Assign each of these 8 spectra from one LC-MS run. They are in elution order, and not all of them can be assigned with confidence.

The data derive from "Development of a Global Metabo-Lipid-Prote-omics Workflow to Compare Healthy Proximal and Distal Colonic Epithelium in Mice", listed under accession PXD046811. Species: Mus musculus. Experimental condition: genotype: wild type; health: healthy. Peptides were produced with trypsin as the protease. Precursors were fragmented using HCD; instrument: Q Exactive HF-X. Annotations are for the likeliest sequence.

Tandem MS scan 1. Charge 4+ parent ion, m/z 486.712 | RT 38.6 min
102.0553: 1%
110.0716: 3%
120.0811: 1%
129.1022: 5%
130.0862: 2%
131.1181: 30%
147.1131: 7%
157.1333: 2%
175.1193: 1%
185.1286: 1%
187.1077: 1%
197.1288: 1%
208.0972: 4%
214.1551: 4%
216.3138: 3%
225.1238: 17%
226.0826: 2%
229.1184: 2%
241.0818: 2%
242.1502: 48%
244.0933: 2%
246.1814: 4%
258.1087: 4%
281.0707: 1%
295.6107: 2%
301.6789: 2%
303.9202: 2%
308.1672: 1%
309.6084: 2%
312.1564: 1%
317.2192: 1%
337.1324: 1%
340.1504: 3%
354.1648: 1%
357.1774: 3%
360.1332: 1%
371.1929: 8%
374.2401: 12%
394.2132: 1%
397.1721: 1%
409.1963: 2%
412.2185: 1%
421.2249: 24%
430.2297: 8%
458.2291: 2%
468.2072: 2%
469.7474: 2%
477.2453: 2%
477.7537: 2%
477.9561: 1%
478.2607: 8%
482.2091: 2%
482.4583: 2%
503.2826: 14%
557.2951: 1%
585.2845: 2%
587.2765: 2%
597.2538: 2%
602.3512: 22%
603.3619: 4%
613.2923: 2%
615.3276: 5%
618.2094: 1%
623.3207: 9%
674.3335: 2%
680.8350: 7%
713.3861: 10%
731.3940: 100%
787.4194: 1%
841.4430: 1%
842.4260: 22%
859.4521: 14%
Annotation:
147.1131 → y1
613.2923 → y11++
409.1963 → y11+++
281.0707 → b2
241.0818 → b4++
618.2094 → b5
309.6084 → b5++
360.1332 → b6++
129.1022 → y1-H2O
130.0862 → y1-NH3
482.2091 → p-H2O++++
482.4583 → p-NH3++++
102.0553 → imm. E
110.0716 → imm. H
Suggested sequence: C[Pyro-carbamidomethyl]HAEHTPEEEIDHTGAK
Match probability: 0.40

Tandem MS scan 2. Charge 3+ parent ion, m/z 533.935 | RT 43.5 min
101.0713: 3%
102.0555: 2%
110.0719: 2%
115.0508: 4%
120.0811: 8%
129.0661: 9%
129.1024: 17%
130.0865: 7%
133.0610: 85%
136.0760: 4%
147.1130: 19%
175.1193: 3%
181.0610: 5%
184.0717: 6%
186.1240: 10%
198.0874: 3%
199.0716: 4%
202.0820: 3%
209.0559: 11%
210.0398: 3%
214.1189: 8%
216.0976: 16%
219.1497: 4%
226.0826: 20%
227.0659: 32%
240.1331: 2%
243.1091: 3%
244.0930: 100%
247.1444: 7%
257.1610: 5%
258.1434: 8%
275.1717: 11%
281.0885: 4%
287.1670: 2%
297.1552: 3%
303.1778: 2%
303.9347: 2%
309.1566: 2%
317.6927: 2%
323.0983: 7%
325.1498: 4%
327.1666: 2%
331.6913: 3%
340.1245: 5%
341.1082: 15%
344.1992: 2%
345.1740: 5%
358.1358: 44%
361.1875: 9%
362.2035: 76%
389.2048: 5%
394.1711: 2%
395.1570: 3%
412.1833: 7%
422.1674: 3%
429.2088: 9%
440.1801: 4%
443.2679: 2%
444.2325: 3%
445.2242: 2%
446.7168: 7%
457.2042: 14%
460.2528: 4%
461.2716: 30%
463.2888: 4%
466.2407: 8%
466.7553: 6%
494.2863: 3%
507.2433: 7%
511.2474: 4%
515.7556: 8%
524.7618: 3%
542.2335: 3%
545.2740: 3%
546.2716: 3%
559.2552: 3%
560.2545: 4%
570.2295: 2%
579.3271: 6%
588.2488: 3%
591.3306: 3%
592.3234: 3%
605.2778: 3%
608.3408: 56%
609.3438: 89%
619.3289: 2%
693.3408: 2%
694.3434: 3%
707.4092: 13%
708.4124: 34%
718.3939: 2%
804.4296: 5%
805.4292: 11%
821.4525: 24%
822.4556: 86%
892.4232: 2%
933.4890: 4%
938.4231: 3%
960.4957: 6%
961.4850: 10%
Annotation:
175.1193 → y1
303.1778 → y2
466.2407 → y3
579.3271 → y4
938.4231 → y7
494.2863 → b4
591.3306 → b5
331.6913 → b6++
389.2048 → b7++
892.4232 → b8
446.7168 → b8++
511.2474 → b9++
287.1670 → b5-H2O++
101.0713 → imm. Q
102.0555 → imm. E
110.0719 → imm. H
136.0760 → imm. Y
Suggested sequence: HRLSPADDELYQR
Match probability: 0.80

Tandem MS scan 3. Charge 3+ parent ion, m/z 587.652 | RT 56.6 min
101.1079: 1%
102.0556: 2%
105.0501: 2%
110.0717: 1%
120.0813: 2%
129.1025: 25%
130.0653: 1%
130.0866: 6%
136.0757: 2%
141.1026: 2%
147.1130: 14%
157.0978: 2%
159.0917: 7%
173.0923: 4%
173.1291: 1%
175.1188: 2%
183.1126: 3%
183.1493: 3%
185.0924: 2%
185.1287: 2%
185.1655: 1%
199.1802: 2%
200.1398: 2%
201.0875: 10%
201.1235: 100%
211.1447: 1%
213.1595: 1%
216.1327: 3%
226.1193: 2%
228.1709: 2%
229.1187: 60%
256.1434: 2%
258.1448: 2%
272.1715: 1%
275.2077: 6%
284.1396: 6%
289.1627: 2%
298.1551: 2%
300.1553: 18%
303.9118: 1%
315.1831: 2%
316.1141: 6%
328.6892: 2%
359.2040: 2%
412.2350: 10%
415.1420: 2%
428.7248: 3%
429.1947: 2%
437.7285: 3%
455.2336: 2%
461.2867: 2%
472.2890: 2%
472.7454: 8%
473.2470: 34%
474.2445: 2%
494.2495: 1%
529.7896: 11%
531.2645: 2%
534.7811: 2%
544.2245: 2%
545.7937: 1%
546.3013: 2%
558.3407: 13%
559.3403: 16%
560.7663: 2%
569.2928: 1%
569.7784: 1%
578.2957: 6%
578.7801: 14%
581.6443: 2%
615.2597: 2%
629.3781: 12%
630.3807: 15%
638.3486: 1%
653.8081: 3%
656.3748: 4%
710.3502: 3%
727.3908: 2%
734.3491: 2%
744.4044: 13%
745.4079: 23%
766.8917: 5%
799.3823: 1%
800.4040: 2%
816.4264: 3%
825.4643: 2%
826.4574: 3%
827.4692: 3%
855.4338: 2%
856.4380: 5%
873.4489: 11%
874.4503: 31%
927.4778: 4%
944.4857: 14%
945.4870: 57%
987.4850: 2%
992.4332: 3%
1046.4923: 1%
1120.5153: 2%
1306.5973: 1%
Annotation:
147.1130 → y1
734.3491 → y6
992.4332 → y8
560.7663 → y9++
1306.5973 → y10
653.8081 → y10++
710.3502 → y11++
766.8917 → y12++
816.4264 → y13++
228.1709 → b2
129.1025 → y1-H2O
130.0866 → y1-NH3
258.1448 → y2-H2O
211.1447 → b2-NH3
101.1079 → a1
581.6443 → p-NH3+++
102.0556 → imm. E
159.0917 → imm. W
Suggested sequence: KVIIWKEENGTWEK via the M+1 peak
Match probability: 0.90
Mods: none; Residues whose order the peaks leave open: N9-E13

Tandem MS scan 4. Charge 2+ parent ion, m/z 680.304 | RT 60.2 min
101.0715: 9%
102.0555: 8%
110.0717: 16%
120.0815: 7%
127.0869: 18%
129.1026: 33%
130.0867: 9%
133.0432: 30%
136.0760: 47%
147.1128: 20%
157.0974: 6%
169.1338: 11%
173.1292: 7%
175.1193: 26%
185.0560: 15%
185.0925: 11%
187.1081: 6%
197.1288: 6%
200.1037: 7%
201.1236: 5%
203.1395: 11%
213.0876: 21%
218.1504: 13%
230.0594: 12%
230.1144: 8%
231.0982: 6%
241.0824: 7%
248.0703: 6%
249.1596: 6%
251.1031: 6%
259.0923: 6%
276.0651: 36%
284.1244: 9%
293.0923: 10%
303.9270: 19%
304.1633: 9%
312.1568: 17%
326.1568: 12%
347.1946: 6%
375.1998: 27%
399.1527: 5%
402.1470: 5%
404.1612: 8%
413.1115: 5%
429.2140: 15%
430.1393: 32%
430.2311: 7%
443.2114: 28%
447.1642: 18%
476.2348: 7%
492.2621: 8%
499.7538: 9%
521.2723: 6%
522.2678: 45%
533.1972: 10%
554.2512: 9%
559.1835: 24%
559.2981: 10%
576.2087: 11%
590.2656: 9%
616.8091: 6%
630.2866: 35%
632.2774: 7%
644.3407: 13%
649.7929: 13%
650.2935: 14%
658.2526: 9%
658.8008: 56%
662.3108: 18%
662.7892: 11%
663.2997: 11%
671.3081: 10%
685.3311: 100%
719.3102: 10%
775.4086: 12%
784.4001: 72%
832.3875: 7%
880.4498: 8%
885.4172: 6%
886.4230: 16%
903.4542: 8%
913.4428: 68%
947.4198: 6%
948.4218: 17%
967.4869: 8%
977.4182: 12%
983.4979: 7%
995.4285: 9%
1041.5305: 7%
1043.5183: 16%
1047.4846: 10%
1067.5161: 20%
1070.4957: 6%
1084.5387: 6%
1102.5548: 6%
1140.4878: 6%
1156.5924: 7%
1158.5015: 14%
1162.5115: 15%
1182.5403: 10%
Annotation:
175.1193 → y1
304.1633 → y2
375.1998 → y3
522.2678 → y4
685.3311 → y5
784.4001 → y6
913.4428 → y7
1084.5387 → y8
276.0651 → b2
447.1642 → b3
576.2087 → b4
1067.5161 → y8-NH3
1182.5403 → y9-NH3
430.1393 → b3-NH3
559.1835 → b4-NH3
658.2526 → b5-NH3
133.0432 → a1
248.0703 → a2
102.0555 → imm. E
120.0815 → imm. F
136.0760 → imm. Y
Suggested sequence: C[Carbamidomethyl]DK[Carbamyl]EVYFAER
Match probability: 0.85
Mods: carbamidomethylation on C1 and carbamylation on K3; Residues whose order the peaks leave open: C1-D2

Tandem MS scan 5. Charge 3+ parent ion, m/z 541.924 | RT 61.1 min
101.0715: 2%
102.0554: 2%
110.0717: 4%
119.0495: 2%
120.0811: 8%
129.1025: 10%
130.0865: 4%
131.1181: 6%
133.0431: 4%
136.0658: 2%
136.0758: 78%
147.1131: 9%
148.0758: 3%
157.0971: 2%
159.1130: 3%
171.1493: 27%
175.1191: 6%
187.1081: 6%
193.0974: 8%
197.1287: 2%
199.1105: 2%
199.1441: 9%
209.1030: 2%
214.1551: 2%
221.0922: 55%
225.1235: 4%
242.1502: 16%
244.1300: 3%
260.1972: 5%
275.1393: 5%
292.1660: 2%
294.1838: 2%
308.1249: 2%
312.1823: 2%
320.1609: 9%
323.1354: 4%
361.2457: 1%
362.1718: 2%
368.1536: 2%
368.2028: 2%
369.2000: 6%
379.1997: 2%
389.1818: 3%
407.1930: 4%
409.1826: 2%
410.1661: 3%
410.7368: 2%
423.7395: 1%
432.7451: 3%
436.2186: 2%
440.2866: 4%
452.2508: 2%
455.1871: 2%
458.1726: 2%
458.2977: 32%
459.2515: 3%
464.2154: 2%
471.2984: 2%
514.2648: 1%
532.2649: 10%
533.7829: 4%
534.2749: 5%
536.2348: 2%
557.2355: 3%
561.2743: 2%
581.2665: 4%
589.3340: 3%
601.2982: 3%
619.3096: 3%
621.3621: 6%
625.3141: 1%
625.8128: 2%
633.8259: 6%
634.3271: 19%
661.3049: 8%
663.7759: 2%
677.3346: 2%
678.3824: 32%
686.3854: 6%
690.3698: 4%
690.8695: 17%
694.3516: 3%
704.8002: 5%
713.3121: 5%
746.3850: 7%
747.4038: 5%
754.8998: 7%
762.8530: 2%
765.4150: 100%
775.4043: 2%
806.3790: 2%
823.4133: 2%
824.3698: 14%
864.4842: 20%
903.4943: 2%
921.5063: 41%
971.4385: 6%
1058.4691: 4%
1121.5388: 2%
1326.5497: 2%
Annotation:
175.1191 → y1
369.2000 → y3
532.2649 → y4
661.3049 → y5
824.3698 → y6
971.4385 → y7
1058.4691 → y8
1326.5497 → y11
663.7759 → y11++
713.3121 → y12++
762.8530 → y13++
199.1441 → b2
452.2508 → b5
704.8002 → y12-NH3++
171.1493 → a2
368.1536 → internal VN[Ammonia-loss]GN
102.0554 → imm. E
110.0717 → imm. H
120.0811 → imm. F
136.0758 → imm. Y
Suggested sequence: VVVN[Ammonia-loss]GNSFYEYGHR
Match probability: 0.45
Other contenders: VVVNGN[Ammonia-loss]SFYEYGHR, 0.30
The fragments leave the site open.

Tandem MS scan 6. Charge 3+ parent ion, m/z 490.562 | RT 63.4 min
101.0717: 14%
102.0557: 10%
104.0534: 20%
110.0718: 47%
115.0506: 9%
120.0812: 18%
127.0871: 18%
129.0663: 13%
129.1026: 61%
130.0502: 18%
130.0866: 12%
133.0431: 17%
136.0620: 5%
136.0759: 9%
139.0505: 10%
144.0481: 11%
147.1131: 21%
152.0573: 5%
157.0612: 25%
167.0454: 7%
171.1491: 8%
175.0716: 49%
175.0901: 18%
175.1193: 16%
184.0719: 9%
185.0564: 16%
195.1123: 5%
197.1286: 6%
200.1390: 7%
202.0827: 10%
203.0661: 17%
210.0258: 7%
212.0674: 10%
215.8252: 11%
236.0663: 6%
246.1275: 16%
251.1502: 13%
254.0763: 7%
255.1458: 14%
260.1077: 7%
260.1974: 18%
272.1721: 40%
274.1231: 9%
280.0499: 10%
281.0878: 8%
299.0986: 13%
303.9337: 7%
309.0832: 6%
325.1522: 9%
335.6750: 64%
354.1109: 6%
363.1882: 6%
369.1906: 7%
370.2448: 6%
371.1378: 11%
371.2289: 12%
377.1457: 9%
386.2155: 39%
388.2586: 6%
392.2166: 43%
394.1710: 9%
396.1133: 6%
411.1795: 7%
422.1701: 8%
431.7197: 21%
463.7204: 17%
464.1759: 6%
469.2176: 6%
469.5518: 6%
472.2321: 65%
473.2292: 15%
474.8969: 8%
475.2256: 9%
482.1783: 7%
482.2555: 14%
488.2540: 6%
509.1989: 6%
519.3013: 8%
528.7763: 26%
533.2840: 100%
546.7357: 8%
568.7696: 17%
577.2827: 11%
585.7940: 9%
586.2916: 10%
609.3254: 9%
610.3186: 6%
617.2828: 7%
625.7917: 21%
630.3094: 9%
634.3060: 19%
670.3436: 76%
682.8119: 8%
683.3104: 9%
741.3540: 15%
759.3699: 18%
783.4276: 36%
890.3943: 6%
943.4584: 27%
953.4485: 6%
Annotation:
175.1193 → y1
272.1721 → y2
386.2155 → y3
533.2840 → y4
670.3436 → y5
335.6750 → y5++
783.4276 → y6
392.2166 → y6++
943.4584 → y7
472.2321 → y7++
528.7763 → y8++
577.2827 → y9++
634.3060 → y10++
203.0661 → b2
255.1458 → y2-NH3
369.1906 → y3-NH3
463.7204 → y7-NH3++
568.7696 → y9-NH3++
625.7917 → y10-NH3++
185.0564 → b2-H2O
299.0986 → b3-H2O
396.1133 → b4-H2O
509.1989 → b5-H2O
175.0716 → a2
184.0719 → internal NN[Ammonia-loss]-CO
202.0827 → internal SN
212.0674 → internal NN[Ammonia-loss]
246.1275 → internal LC[Carbamidomethyl]-CO
251.1502 → internal LH
274.1231 → internal LC[Carbamidomethyl]
325.1522 → internal NN[Ammonia-loss]L
371.1378 → internal N[Ammonia-loss]LC[Carbamidomethyl]
411.1795 → internal C[Carbamidomethyl]LH
110.0718 → imm. H
120.0812 → imm. F
133.0431 → imm. C(cam)
Suggested sequence: DSNN[Ammonia-loss]LC[Carbamidomethyl]LHFNPR
Match probability: 0.35

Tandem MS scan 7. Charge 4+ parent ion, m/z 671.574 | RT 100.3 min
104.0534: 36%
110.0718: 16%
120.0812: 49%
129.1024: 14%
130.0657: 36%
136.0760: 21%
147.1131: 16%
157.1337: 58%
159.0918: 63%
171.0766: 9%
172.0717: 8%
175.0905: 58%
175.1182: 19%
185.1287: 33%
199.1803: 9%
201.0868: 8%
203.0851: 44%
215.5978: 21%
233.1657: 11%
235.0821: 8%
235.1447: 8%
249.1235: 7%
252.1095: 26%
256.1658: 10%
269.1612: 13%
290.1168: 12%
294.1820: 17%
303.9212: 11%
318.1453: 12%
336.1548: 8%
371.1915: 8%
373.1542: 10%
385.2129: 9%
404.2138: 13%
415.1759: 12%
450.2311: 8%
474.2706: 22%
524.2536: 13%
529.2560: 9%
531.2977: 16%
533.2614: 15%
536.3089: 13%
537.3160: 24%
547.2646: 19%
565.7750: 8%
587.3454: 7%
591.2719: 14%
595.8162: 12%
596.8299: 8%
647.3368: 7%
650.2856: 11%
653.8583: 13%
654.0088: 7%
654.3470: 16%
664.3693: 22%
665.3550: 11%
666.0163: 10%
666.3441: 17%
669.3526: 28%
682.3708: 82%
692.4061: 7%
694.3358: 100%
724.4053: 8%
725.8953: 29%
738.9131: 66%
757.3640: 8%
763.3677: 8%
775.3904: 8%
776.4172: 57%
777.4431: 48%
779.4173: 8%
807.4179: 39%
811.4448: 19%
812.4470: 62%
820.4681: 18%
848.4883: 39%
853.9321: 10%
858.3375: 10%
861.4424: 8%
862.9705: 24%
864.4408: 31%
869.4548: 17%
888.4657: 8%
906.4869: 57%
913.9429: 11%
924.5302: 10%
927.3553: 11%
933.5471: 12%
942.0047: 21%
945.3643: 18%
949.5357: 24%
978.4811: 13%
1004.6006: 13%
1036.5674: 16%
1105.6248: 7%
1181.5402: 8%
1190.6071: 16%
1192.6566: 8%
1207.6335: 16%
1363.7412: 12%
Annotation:
175.1182 → y1
474.2706 → y4
587.3454 → y5
294.1820 → y5++
724.4053 → y6
811.4448 → y7
924.5302 → y8
531.2977 → y9++
1190.6071 → y10
595.8162 → y10++
669.3526 → y11++
725.8953 → y12++
776.4172 → y13++
869.4548 → y14++
252.1095 → b2
415.1759 → b3
858.3375 → b7
945.3643 → b8
235.0821 → b2-NH3
927.3553 → b8-H2O
1181.5402 → b20-NH3++
110.0718 → imm. H
120.0812 → imm. F
136.0760 → imm. Y
159.0918 → imm. W
812.4470 → y7 13C
Suggested sequence: NHYVDDNSWTLFEHLSHIGLER via the M+1 peak
Match probability: 0.99
Mods: none; Residues whose order the peaks leave open: N1-H2, V4-N7, G19-E21

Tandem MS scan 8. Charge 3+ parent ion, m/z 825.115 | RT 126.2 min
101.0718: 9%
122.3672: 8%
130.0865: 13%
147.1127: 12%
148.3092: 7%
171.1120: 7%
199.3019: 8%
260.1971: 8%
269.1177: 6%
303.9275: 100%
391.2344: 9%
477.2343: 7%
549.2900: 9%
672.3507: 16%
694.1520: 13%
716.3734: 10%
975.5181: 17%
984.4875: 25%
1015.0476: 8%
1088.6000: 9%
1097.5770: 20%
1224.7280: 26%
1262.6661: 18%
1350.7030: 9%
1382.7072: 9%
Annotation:
147.1127 → y1
260.1971 → y2
391.2344 → y3
975.5181 → y8
1088.6000 → y9
1262.6661 → y11
672.3507 → b5
984.4875 → b9
1097.5770 → b10
549.2900 → b10++
130.0865 → y1-NH3
171.1120 → internal GL
101.0718 → imm. Q
Suggested sequence: RIEC[Carbamidomethyl]LPASGLLSSLDQDLLMLK via the M+1 peak
Match probability: 0.90
Mods: carbamidomethylation on C4; Residues whose order the peaks leave open: R1-L5, P6-G9, D15-L19